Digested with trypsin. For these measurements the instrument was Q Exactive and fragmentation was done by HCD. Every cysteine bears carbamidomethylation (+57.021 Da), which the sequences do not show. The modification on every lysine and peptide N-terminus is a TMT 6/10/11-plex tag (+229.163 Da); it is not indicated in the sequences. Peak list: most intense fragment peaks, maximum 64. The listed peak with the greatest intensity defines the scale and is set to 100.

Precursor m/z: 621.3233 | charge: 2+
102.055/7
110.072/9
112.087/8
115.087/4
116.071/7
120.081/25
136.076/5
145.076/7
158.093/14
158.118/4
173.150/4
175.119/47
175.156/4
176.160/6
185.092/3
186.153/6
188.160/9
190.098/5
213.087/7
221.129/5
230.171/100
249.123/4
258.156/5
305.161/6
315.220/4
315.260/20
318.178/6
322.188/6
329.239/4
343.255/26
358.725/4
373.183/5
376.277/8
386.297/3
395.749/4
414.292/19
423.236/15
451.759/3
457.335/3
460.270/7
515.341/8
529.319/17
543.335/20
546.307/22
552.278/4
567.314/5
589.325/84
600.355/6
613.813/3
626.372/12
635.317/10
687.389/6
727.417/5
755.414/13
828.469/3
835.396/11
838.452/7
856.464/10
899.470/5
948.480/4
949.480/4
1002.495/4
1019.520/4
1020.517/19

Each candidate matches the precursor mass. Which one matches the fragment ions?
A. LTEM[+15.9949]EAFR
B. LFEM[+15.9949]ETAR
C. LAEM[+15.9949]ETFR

C, sequence LAEM[+15.9949]ETFR.

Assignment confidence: secure
Ions assigned: 102.06 -> E immonium, 112.09 -> R-NH3 immonium, 120.08 -> F immonium, 158.09 -> y1-NH3, 175.12 -> y1, 230.17 -> intact tag, 305.16 -> y2-NH3, 315.26 -> a1, 322.19 -> y2, 343.26 -> b1, 386.30 -> a2, 414.29 -> b2, 423.24 -> y3, 515.34 -> a3, 543.34 -> b3, 552.28 -> y4, 589.33 -> precursor-CH4SO(2+), 626.37 -> b4-CH4SO, 635.32 -> y5-CH4SO, 755.41 -> b5-CH4SO, 835.40 -> y7-CH4SO, 856.46 -> b6-CH4SO